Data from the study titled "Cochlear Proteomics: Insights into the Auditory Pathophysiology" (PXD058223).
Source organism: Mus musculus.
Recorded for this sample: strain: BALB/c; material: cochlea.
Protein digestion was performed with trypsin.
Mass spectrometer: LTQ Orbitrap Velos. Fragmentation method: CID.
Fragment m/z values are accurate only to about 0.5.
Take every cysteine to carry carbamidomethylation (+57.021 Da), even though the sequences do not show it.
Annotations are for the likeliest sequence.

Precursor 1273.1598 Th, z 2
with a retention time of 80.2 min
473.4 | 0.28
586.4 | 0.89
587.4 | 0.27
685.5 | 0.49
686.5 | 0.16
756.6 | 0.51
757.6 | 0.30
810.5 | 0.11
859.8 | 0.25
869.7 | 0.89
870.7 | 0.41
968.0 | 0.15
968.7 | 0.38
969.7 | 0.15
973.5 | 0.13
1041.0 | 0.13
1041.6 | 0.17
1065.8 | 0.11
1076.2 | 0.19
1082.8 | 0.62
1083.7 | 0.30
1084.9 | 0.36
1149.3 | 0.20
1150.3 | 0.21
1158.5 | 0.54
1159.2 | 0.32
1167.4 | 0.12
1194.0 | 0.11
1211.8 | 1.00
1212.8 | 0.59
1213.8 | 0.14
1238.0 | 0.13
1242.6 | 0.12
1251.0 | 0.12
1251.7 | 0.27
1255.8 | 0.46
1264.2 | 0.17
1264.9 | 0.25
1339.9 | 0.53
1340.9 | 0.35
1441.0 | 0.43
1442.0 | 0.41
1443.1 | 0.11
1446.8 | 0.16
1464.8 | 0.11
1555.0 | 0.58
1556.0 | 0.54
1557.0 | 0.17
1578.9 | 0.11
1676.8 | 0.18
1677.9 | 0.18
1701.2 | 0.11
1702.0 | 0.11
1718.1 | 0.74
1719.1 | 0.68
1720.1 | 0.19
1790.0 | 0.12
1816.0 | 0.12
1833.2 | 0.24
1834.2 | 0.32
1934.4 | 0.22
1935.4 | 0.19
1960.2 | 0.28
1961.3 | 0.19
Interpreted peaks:
473.4	y4
586.4	y5
587.4	y5 13C
685.5	y6
686.5	y6 13C
756.6	y7
757.6	y7 13C
810.5	b7-18
859.8	y15^2
869.7	y8
870.7	y8 13C
968.0	y17^2
968.7	y9
969.7	y9 13C
973.5	b8-18
1065.8	y10-17
1082.8	y10
1083.7	y10 13C
1084.9	y19^2
1149.3	y20-18^2
1158.5	y20^2
1211.8	y11
1212.8	y11 13C
1264.2	prec-18^2
1339.9	y12
1340.9	y12 13C
1441.0	y13
1442.0	y13 13C
1446.8	b12-17
1555.0	y14
1556.0	y14 13C
1676.8	b14
1677.9	b14 13C
1718.1	y15
1719.1	y15 13C
1790.0	b15
1816.0	y16-17
1833.2	y16
1834.2	y16 13C
ID: TEFSFTDYNTKENVLAVLANIR, 0.99
PTMs: none | Precursor mass error: +7.5 ppm | Cleavages seen: 16 of 21 | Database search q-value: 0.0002 | Protein: Cochlin (Coch, Q62507) | Taxon: Mus musculus | Measured neutral mass: 2544.305 Da